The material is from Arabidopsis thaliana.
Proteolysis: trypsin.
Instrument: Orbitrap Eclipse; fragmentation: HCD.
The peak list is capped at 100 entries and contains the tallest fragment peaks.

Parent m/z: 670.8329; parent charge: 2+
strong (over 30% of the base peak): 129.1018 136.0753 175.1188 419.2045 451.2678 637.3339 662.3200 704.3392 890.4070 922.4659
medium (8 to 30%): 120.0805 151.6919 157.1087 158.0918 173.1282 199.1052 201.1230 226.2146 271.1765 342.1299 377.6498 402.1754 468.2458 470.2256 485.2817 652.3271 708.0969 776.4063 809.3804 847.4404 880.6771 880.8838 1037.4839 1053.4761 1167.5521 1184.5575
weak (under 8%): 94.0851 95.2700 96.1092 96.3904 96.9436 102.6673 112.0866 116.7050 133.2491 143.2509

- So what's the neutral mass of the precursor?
  1339.651 Da = 2 × (m/z − 1.00728).

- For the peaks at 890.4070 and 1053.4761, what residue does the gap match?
  Difference 163.0691, in line with tyrosine (Y) (residue mass 163.0633).

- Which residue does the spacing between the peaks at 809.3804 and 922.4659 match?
  The distance between the peaks is 113.0855, which fits the residue mass of leucine or isoleucine (L/I), 113.0841.

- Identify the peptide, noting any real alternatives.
  RFDLGDADYLR
ID confidence: 0.99

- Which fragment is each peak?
  y1 at 175.1188, y3 at 451.2678, y5 at 637.3339, y7 at 809.3804, y8 at 922.4659, y9 at 1037.4839, y10 at 1184.5575, b3 at 419.2045, b6 at 704.3392, b8 at 890.4070, b9 at 1053.4761, y1-H2O at 157.1087, y1-NH3 at 158.0918, y2-NH3 at 271.1765, y10-NH3 at 1167.5521, b3-NH3 at 402.1754, parent-NH3^2+ at 662.3200, Imm-R-NH3 at 112.0866, Imm-F at 120.0805, Imm-Y at 136.0753

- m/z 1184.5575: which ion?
  At m/z 1184.5575 the ion is y10, which denotes the last 10 residues (FDLGDADYLR), charge 1+.

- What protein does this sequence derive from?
  1,4-alpha-glucan-branching enzyme 2-2, chloroplastic/amyloplastic (SBE2.2, Q9LZS3), residues 670 to 680; number of other genes with the same peptide: 3.